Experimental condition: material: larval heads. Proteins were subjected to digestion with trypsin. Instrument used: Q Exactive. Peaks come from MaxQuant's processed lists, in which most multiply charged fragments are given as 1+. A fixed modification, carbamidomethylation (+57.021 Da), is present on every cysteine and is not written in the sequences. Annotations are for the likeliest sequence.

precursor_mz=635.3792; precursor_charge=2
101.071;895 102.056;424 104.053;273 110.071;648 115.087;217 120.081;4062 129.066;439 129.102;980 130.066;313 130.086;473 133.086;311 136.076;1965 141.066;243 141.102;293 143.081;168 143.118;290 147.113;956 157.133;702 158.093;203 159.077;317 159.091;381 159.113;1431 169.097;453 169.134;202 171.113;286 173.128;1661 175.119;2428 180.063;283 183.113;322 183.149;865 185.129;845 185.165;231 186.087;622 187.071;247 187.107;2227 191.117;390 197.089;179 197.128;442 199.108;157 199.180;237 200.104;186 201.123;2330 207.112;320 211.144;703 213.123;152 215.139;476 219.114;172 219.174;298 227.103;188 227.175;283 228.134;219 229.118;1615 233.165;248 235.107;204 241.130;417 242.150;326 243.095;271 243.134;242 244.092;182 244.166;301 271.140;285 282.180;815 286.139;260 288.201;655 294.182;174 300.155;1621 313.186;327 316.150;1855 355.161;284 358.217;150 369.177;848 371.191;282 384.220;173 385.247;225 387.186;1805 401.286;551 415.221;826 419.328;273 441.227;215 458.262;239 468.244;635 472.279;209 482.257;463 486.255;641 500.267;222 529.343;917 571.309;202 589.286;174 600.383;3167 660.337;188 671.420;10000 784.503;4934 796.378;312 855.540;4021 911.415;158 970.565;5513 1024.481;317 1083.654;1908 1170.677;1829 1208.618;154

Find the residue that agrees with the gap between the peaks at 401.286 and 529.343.
Peak-to-peak difference 128.057; matches glutamine (Q), residue mass 128.059.

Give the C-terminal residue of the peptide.
That is arginine (R).

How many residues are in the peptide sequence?
The peptide has 12 residues.

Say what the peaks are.
175.119	y1 +R
288.201	y2 +L
401.286	y3 +L
529.343	y4 +Q
600.383	y5 +A
671.420	y6 +A
784.503	y7 +I
855.540	y8 +A
970.565	y9 +D
1083.654	y10 +L
1170.677	y11 +S
187.107	b2 +VS
415.221	b4 +LD
486.255	b5 +A
158.093	y1-NH3
169.097	b2-H2O
282.180	b3-H2O
468.244	b5-H2O
159.113	a2
458.262	a5
115.087	AA-CO internal
143.081	AA internal
157.133	AI-CO internal
159.077	DA-CO internal
173.128	SL-CO internal
183.113	SL-H2O internal
185.129	AI internal
187.071	DA internal
199.180	LL-CO internal
200.104	AQ internal
201.123	SL internal
227.175	LL internal
229.118	LD internal
242.150	QL internal
271.140	AAQ internal
300.155	LDA internal
313.186	AQL internal
316.150	SLD internal
371.191	DAIA internal
387.186	SLDA internal
101.071	imm Q

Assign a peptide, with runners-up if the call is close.
VSLDAIAAQLLR
Probability correct: 0.99